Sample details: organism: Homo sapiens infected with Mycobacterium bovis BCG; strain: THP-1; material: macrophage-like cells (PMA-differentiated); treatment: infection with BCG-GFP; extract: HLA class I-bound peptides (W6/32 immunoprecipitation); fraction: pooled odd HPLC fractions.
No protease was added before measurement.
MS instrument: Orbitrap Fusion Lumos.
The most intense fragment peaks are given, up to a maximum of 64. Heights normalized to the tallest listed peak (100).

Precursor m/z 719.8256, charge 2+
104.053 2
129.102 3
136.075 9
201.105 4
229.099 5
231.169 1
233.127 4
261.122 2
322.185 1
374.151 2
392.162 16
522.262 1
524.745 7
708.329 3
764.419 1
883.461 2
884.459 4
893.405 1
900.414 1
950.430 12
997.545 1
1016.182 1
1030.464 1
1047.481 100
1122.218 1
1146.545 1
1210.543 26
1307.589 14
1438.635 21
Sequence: MPYPGGQGEAERF [very high]
Modified residues: none
Elemental formula: C63H91N17O20S
Calculated monoisotopic mass: 1437.6347 Da
Cleavages seen: 8 of 12
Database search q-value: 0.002
Source protein: B-cell CLL/lymphoma 9-like protein (BCL9L, Q86UU0)
Residues the ladder does not order: G6-Q7, G8-E9, A10-E11, R12-F13
Fragment annotation:
104.053 2 M immonium
129.102 3 unassigned
136.075 9 Y immonium
201.105 4 a2
229.099 5 b2
231.169 1 unassigned
233.127 4 int(PY-CO)
261.122 2 int(PY)
322.185 1 y2
374.151 2 b3-H2O
392.162 16 b3
522.262 1 y4
524.745 7 unassigned
708.329 3 y6
764.419 1 unassigned
883.461 2 unassigned
884.459 4 unassigned
893.405 1 y8
900.414 1 unassigned
950.430 12 y9
997.545 1 unassigned
1016.182 1 unassigned
1030.464 1 y10-NH3
1047.481 100 y10
1122.218 1 unassigned
1146.545 1 unassigned
1210.543 26 y11
1307.589 14 y12
1438.635 21 precursor